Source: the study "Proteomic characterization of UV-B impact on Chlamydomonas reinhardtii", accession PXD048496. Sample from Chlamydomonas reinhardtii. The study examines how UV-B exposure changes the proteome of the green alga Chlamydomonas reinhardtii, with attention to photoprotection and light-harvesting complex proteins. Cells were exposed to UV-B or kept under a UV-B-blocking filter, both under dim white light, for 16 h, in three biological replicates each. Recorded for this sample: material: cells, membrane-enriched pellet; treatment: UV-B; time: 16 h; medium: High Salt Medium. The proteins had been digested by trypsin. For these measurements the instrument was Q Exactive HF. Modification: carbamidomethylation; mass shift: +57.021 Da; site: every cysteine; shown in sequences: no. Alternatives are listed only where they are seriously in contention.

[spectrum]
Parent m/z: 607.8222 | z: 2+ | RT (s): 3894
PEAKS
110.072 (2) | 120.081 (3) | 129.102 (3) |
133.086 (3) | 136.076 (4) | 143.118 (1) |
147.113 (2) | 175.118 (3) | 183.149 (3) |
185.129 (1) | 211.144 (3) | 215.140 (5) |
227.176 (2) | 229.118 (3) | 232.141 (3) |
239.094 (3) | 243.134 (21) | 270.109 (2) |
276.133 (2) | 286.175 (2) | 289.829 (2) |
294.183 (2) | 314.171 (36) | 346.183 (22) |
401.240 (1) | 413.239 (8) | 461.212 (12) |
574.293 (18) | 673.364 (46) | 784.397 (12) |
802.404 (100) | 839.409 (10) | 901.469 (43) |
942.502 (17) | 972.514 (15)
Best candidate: [Formyl]-TIAVEVLDNGR [good, 90%]
Modified residues: formylation on the N-terminus
Theoretical neutral mass: 1213.6303 Da
Protein's organism: Chlamydomonas reinhardtii
Labelled peaks: y7 802.40; y6 673.36; y8 901.47; b3 314.17; y3 346.18; b2 243.13; y5 574.29; y9 972.51; y4 461.21; y7-H2O 784.40; b4 413.24; a2 215.14; y1 175.12; internal-VE 229.12; y2 232.14; a3 286.18; internal-IA 185.13